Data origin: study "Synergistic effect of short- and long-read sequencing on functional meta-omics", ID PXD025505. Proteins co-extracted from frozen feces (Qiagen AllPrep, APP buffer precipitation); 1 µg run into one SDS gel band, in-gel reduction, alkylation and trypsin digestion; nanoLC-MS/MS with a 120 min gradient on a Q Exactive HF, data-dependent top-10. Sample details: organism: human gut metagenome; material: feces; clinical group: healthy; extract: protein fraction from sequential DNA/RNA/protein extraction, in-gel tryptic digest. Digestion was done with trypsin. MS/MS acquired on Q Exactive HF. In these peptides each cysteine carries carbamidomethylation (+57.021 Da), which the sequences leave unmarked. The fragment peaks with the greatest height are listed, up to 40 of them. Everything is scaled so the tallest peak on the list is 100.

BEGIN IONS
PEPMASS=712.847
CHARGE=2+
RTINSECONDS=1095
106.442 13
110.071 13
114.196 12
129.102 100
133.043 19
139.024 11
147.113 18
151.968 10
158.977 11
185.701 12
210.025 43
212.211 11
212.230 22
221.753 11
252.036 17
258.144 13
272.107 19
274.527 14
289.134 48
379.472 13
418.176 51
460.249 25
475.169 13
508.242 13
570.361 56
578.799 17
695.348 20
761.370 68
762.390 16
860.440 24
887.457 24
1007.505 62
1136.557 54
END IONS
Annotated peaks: 147.113 y1 +K; 460.249 y4 +GQQ; 761.370 y7 +TAE; 860.440 y8 +V; 1007.505 y9 +F; 1136.557 y10 +E; 289.134 b2 +CK; 418.176 b3 +E; 129.102 y1-H2O; 258.144 y2-NH3; 272.107 b2-NH3; 133.043 a1
Best hit: CKEFVTAEGQQK
Reliability: 99%
Elemental formula: C60H97N17O21S
Theoretical neutral mass: 1423.6766 Da
Observed mass: 1423.679 Da